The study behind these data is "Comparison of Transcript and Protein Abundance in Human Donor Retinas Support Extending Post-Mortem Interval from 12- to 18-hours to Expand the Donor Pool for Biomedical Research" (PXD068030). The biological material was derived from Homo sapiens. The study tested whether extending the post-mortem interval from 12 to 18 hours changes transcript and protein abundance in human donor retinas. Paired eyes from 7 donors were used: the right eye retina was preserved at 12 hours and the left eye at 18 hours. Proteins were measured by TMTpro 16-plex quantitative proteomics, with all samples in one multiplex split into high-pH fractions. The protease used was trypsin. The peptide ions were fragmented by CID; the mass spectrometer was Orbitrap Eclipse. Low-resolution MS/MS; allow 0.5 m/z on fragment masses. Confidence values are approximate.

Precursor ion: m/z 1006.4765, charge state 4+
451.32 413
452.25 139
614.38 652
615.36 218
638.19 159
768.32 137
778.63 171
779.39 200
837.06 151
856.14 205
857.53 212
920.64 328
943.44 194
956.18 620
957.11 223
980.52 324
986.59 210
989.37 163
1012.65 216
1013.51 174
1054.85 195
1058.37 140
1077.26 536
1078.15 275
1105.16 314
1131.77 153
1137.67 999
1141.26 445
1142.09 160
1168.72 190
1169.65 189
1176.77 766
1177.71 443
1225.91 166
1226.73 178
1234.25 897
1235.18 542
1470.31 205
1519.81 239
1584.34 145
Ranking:
1. (+304.21)-EHM(+15.99)PTLEEFFEEAIEQADPENMVENEYK(+304.21), 90%
Theoretical neutral mass: 4021.8735 Da | Backbone bonds with an ion: 12 of 27 | Organism: Homo sapiens | Precursor neutral mass: 4021.877 Da | Order taken from the database: E1-E11, P19-V23, N25-E26
Fragment matches: 1234.25 is b18^2+, 1176.77 is b17^2+, 614.38 is y2, 956.18 is b13^2+, 1077.26 is b15^2+, 1141.26 is b16^2+, 451.32 is y1, 920.64 is b12^2+, 615.36 is y2 iso1, 1012.65 is b14^2+, 857.53 is y4, 986.59 is y5, 856.14 is b11^2+, 452.25 is y1 iso1